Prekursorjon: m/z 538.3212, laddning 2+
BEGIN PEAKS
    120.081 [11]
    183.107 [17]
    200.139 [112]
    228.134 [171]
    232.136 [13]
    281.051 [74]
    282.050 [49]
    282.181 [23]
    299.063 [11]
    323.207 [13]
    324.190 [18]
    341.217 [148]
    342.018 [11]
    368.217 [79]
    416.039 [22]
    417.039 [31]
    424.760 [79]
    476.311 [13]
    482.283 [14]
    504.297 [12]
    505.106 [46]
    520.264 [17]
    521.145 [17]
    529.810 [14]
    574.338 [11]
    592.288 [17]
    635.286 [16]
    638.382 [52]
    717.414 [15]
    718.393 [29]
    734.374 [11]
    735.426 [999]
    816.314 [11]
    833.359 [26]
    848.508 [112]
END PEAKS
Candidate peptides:
* NLLPVGHLGR [99%]
Chemical formula: C48H82N16O12 | Calculated mass: 1074.6298 Da | Precursor error: -1.8 ppm | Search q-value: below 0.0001
Peak annotations:
BEGIN PEAKS
    120.081 [11] ?
    183.107 [17] ?
    200.139 [112] a2
    228.134 [171] b2
    232.136 [13] ?
    281.051 [74] ?
    282.050 [49] ?
    282.181 [23] ?
    299.063 [11] ?
    323.207 [13] b3-H2O
    324.190 [18] b3-NH3
    341.217 [148] b3
    342.018 [11] ?
    368.217 [79] y7^2
    416.039 [22] ?
    417.039 [31] ?
    424.760 [79] y8^2
    476.311 [13] ?
    482.283 [14] y4
    504.297 [12] ?
    505.106 [46] ?
    520.264 [17] ?
    521.145 [17] ?
    529.810 [14] precursor-NH3^2
    574.338 [11] ?
    592.288 [17] ?
    635.286 [16] ?
    638.382 [52] ?
    717.414 [15] ?
    718.393 [29] y7-NH3
    734.374 [11] ?
    735.426 [999] y7
    816.314 [11] ?
    833.359 [26] ?
    848.508 [112] y8
END PEAKS

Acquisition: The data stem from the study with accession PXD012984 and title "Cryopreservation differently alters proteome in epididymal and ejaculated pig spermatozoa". The sample is from Sus scrofa domesticus. Sperm pellets extracted in urea/thiourea/CHAPS buffer, cleaned by 1D SDS-PAGE, in-gel trypsin digestion; nanoLC C18 180 min gradient on TripleTOF 5600, data-dependent acquisition for the spectral library and SWATH for quantification. Sample details: material: spermatozoa. Proteins were proteolysed with trypsin. Data were collected on TripleTOF 5600.